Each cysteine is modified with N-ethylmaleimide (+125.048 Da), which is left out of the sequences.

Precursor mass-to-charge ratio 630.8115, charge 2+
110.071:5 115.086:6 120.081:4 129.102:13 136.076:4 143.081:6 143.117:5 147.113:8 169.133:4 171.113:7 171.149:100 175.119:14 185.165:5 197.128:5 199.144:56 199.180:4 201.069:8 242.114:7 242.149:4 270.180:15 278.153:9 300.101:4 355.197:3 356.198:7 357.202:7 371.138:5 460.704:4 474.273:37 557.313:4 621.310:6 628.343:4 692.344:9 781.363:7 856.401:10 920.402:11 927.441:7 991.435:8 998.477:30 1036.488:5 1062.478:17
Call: VVAACAM[Oxidation]PVMK, probability 0.99
PTMs: oxidation on M7 | Elemental formula: C54H93N13O15S3 | Calculated mass: 1259.6076 Da | Matched intensity: 83% | Backbone bonds with an ion: 8 of 10 | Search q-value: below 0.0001 | Protein match: NADH-ubiquinone oxidoreductase 75 kDa subunit, mitochondrial (Ndufs1, Q66HF1) | Position in protein: 88-98 | Taxon: Rattus norvegicus | Order taken from the database: P8-V9
Peak identities: internal AA-CO 115.09; y1-H2O 129.10; internal AA 143.08; internal VA-CO 143.12; y1 147.11; internal PV-CO 169.13; internal VA 171.11; a2 171.15; internal PV 197.13; b2 199.14; internal VAA 242.15; b3 270.18; y2 278.15; internal AC 300.10; internal AAC 371.14; y7 2+ 460.70; y4 474.27; y5-CH4SO 557.31; y5 621.31; y6-CH4SO 628.34; y6 692.34; y7-CH4SO 856.40; y7 920.40; y8-CH4SO 927.44; y8 991.44; y9-CH4SO 998.48; y9 1062.48

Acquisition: Organism(s): Rattus norvegicus. Mitochondria isolated from perfused hearts; proteins briefly run into SDS-PAGE, single band excised, trypsin digested; label-free LC-MS/MS on Q Exactive HF. Recorded for this sample: material: cardiac mitochondria; treatment: ex vivo ischemia-reperfusion; medium: hyperglycemic Krebs-Henseleit buffer. The peptides result from digestion with trypsin. Tandem mass spectra were obtained on Q Exactive HF.